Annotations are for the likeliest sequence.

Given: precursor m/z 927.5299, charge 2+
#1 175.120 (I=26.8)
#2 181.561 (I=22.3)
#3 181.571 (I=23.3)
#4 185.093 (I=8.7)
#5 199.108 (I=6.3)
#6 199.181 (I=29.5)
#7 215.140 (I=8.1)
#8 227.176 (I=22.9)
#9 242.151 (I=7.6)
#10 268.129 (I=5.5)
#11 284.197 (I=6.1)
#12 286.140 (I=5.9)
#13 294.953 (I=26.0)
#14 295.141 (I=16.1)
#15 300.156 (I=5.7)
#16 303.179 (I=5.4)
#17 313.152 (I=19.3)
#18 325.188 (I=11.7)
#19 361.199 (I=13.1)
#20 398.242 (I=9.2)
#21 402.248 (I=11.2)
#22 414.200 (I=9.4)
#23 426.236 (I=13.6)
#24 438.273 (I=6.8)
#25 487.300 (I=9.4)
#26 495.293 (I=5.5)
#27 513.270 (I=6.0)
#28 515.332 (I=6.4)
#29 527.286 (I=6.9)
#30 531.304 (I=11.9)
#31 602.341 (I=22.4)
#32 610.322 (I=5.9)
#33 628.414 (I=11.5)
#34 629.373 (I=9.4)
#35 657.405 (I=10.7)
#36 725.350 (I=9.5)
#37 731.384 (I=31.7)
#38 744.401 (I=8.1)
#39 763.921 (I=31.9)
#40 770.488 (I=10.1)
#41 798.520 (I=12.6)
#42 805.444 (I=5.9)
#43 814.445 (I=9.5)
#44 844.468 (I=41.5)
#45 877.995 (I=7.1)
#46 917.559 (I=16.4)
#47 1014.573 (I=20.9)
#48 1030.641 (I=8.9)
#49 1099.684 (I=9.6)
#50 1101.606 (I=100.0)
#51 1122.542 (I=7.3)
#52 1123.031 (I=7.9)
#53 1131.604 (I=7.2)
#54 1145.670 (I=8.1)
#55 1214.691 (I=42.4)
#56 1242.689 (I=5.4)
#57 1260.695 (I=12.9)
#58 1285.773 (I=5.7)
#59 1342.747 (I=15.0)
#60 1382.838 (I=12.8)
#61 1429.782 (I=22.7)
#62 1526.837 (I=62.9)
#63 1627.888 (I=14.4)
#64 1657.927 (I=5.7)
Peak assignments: y_1 175.12; y_2 361.20; y_3 531.30; y_4 602.34; y_5 731.38; y_6 844.47; y_7 1014.57; y_8 1101.61; y_9 1214.69; y_10 1342.75; y_11 1429.78; y_12 1526.84; y_12++ 763.92; y_13 1627.89; y_13++ 814.45; b_2 227.18; y_13-H2O++ 805.44; a_2 199.18; internal-PS 185.09; internal-TP 199.11; internal-IT 215.14; internal-QI 242.15; internal-TPS-H2O 268.13; internal-K[Acetyl]L 284.20; internal-TPS 286.14; internal-PSQ-H2O 295.14; internal-PSQ 313.15; internal-TPSQ 414.20; internal-PSQI 426.24; internal-PSQIS 513.27
Interpretation: LITPSQISK[Acetyl]LEAK[Acetyl]WR (confidence 0.90)
PTMs: acetylation on K9 and acetylation on K13 | Theoretical neutral mass: 1853.0411 Da | Error: +2.2 ppm | Cleavages seen: 13 of 14 | Protein: ATP-dependent helicase NAM7 (NAM7, P30771) | Protein's organism: Saccharomyces cerevisiae | Neutral mass: 1853.045 Da | Stretches of unproven order: none

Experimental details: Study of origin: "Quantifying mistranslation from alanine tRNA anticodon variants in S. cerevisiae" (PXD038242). Species: Saccharomyces cerevisiae. Sample details: material: cells; medium: medium lacking leucine and uracil. Proteins were digested with trypsin. The spectra come from Orbitrap Eclipse, and fragmentation was by HCD.